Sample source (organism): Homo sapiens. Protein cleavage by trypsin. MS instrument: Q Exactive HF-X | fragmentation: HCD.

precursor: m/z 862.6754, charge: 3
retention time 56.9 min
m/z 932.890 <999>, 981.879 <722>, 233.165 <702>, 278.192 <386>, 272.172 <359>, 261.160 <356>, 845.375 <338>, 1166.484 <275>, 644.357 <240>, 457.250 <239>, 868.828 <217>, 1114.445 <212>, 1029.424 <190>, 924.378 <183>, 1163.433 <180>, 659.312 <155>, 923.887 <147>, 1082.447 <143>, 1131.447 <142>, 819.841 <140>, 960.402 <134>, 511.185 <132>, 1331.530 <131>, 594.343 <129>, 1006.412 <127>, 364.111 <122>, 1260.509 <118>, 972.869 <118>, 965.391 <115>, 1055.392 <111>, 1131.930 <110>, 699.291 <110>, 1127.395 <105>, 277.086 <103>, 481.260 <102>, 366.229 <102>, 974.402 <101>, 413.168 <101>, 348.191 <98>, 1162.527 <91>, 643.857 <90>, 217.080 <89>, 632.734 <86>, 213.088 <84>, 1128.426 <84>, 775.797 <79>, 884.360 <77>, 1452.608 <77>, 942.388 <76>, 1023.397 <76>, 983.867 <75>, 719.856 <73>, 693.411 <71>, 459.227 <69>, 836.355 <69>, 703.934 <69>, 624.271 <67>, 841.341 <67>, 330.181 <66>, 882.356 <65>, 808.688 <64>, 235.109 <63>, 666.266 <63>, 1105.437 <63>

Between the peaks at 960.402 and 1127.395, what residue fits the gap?
Observed difference: 166.993. Matching residue: serine (S) with phosphorylation. Residue mass: 166.998.

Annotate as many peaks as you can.
y3 +FER[Label:13C(6)] 457.25 | y5 +SD 659.31 | y7 +GE 845.38 | y8 +D 960.40 | y9 +S[Phospho] 1127.40 | y10²⁺ +H 632.73 | y13²⁺ +SAQ 775.80 | y15²⁺ +GE 868.83 | y17²⁺ +PE 981.88 | y18²⁺ +M[Oxidation] 1055.39 | y20²⁺ +SE 1163.43 | b2 +IF 261.16 | b3 +S 348.19 | b5 +EM[Oxidation] 624.27 | y8-H2O 942.39 | y9-H3PO4 1029.42 | y10-H3PO4 1166.48 | y13-H3PO4 1452.61 | y15-H3PO4²⁺ 819.84 | y16-H3PO4²⁺ 884.36 | y17-H3PO4²⁺ 932.89 | y17-H2O²⁺ 972.87 | y18-H3PO4²⁺ 1006.41 | y18-CH4SO²⁺ 1023.40 | y20-H3PO4²⁺ 1114.45 | b3-H2O 330.18 | b4-H2O 459.23 | a2 233.17 | prec-CH4SO³⁺ 841.34 | internal-SE 217.08 | internal-FS 235.11 | internal-EM[Oxidation] 277.09 | internal-PEGE 413.17 | internal-FSEM[Oxidation] 511.19

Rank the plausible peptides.
IFSEM[Oxidation]PEGESAQHS[Phospho]DGESDFER[Label:13C(6)]
Match probability: 99%
Next best: none

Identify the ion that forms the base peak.
The ion y17-H3PO4²⁺ gives the peak at m/z 932.890; it corresponds to the last 17 residues (PEGESAQHSDGESDFER), charge 2+ after loss of phosphoric acid.

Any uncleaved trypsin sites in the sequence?
Missed sites: 0.

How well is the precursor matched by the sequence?
The theoretical value, m/z 862.6738, yields a relative error of +1.8 ppm.